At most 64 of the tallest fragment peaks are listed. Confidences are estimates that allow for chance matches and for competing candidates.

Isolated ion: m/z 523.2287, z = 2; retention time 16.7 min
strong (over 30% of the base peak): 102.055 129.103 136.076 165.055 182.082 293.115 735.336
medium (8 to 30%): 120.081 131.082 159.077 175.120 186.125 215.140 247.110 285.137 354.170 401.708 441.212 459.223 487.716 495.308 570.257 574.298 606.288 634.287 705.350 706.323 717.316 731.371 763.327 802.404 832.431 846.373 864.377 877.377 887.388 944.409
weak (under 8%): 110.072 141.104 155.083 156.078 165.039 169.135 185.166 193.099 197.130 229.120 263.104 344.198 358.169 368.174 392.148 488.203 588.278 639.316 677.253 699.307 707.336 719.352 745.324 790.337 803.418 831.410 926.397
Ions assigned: y1 +Y 182.082, y7 887.388, y8 +G 944.409, b2 +TG 159.077, b4 +GK 344.198, b5 +D 459.223, b6 +F 606.288, b7 +E 735.336, b7++ 368.174, b8 +E 864.377, y2-H2O 293.115, y8-H2O 926.397, b5-H2O 441.212, b6-H2O 588.278, b7-H2O 717.316, b8-H2O 846.373, a2 131.082, a7 707.336, GK internal 186.125, DF internal 263.104, DFE internal 392.148, immonium E 102.055, immonium F 120.081, immonium Y 136.076
Best hit: TGGKDFEEY
Estimated probability: 0.99
Also possible: none found
Mods: none; Molecular formula: C46H64N10O18; Intensity explained: 55%; Backbone bonds with an ion: 7 of 8; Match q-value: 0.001; Termini: one end was not made by the enzyme; Order not shown by the fragments: G3-K4

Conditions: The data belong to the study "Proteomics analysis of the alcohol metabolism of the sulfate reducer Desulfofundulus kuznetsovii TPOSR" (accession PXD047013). Material from Desulfofundulus sp. TPOSR was analysed. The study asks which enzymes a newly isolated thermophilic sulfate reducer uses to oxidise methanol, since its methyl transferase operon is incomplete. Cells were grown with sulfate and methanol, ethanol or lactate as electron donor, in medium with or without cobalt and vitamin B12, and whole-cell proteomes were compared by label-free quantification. Sample conditions: strain: TPOSR (DSM 110707); genome: GCF_011393055.1; material: cells; treatment: methanol (20 mM) as electron donor; time: mid-exponential phase. The peptides come from proteins digested with trypsin. Spectra were recorded on Orbitrap Exploris 480 using HCD fragmentation.